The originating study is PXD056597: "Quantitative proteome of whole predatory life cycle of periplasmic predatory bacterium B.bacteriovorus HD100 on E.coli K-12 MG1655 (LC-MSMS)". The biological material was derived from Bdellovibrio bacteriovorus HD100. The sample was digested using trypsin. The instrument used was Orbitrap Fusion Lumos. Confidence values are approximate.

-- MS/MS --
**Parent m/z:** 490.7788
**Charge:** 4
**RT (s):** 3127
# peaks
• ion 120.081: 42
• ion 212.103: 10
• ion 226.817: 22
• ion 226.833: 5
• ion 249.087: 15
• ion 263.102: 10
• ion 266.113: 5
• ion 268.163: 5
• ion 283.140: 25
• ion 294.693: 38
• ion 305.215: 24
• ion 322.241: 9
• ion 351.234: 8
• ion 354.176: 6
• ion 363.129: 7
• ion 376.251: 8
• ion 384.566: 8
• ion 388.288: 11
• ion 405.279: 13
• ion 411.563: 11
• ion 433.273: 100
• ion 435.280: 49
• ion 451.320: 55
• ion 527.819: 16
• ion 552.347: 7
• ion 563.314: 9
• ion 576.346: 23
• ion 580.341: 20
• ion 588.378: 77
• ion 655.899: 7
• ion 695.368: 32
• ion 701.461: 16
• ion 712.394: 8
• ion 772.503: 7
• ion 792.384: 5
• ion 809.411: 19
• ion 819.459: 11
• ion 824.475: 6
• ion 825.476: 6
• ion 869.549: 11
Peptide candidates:
1. (tmtpro)-QFDNPANPAIHK(tmtpro) (99%)
Mods: a TMTpro tag on the N-terminus and a TMTpro tag on K12 | Elemental formula: C76[13C]14H140N20[15N]4O24 | Theoretical neutral mass: 1959.0823 Da | Error: +1.9 ppm | Intensity explained: 82% | Bond coverage: 10 of 11 | Observed mass: 1959.086 Da
Interpreted peaks:
y1	451.320
y2	588.378
y2++	294.693
y3	701.461
y3++	351.234
y4	772.503
y5	869.549
y5++	435.280
y7++	527.819
y8++	576.346
y8+++	384.566
b1	433.273
b2	580.341
b3	695.368
b4	809.411
b2-NH3	563.314
b4-NH3	792.384
a1	405.279
a2	552.347
int. NP	212.103
int. FD	263.102
int. NPA	283.140
int. ANPA	354.176
Imm-F	120.081
cleaved tag	305.215